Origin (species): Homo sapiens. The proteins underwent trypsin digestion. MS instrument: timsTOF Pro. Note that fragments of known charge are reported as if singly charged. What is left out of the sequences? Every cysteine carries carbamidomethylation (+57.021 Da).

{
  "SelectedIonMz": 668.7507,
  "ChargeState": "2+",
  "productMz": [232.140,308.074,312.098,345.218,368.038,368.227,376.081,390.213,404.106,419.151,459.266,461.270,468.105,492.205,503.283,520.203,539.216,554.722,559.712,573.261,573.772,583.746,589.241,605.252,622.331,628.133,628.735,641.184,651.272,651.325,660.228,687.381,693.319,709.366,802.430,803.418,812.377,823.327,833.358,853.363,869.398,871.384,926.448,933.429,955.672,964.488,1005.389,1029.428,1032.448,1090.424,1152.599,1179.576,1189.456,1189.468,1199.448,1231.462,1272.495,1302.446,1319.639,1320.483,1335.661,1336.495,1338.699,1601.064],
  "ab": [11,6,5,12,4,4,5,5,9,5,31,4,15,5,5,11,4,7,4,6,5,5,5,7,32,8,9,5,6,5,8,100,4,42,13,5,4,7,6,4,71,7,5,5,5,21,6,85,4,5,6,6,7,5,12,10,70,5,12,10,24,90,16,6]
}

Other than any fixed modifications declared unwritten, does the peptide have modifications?
Yes. The peptide carries the following: oxidation on M1.

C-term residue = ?
That is arginine (R).

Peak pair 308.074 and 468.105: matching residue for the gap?
That is a gap of 160.031, so it matches cysteine (C) with carbamidomethylation (residue mass 160.031).

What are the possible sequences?
M(ox)CCCSYNIGR (secure)

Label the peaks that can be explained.
- 232.140: y_2
- 308.074: b_2
- 345.218: y_3
- 404.106: b_3-64
- 459.266: y_4
- 468.105: b_3
- 622.331: y_5
- 628.133: b_4
- 660.228: precursor-17^2+
- 709.366: y_6
- 869.398: y_7
- 1029.428: y_8
- 1189.456: y_9
- 1336.495: precursor

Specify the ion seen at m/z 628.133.
The m/z 628.133 peak is b_4, meaning the first 4 residues (MCCC), charge 1+.

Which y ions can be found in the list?
y2, y3, y4, y5, y6, y7, y8 and y9.

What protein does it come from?
Fibrillin-1 (FBN1, P35555), residues 1718 to 1727.